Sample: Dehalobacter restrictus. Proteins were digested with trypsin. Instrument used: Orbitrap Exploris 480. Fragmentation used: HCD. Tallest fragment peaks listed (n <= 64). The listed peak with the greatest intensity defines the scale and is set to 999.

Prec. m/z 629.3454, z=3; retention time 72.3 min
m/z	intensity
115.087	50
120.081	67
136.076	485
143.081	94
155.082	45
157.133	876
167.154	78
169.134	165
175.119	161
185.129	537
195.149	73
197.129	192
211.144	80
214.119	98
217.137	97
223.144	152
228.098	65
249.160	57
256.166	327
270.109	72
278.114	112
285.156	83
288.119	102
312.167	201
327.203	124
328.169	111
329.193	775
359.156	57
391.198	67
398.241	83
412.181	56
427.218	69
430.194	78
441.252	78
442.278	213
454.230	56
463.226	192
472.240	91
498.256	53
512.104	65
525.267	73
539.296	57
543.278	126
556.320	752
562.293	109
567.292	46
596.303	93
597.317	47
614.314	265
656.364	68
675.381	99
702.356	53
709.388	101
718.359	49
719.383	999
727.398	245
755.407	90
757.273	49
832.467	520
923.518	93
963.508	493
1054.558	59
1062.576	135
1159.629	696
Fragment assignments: 175.119 is y1 +R | 329.193 is y3 +PG | 442.278 is y4 +I | 556.320 is y5 +N | 719.383 is y6 +Y | 832.467 is y7 +L | 963.508 is y8 +M | 1062.576 is y9 +V | 1159.629 is y10 +P | 185.129 is b2 +AI | 256.166 is b3 +A | 327.203 is b4 +A | 398.241 is b5 +A | 614.314 is b7 +TD | 727.398 is b8 +L | 923.518 is b10 +PV | 1054.558 is b11 +M | 312.167 is y3-NH3 | 539.296 is y5-NH3 | 702.356 is y6-NH3 | 596.303 is b7-H2O | 709.388 is b8-H2O | 157.133 is a2 | 115.087 is int(AA-CO) | 143.081 is int(AA) | 155.082 is int(PG) | 169.134 is int(PV-CO) | 197.129 is int(PV) | 211.144 is int(LP) | 214.119 is int(AAA) | 270.109 is int(ATD-H2O) | 278.114 is int(YN) | 288.119 is int(ATD) | 328.169 is int(PVM) | 359.156 is int(AATD) | 391.198 is int(LYN) | 427.218 is int(TDLP) | 441.252 is int(LPVM) | 718.359 is int(PVMLYN) | 136.076 is immonium Y
ID: AIAAATDLPVMLYNIPGR
Chance of being right: 0.99
Chemical formula: C85H140N22O24S; Precursor mass error: +0.6 ppm; Protein match: 4-hydroxy-tetrahydrodipicolinate synthase (dapA, A0A857DI01); Organism: Dehalobacter restrictus; Order taken from the database: A1-I2, T6-D7, P16-G17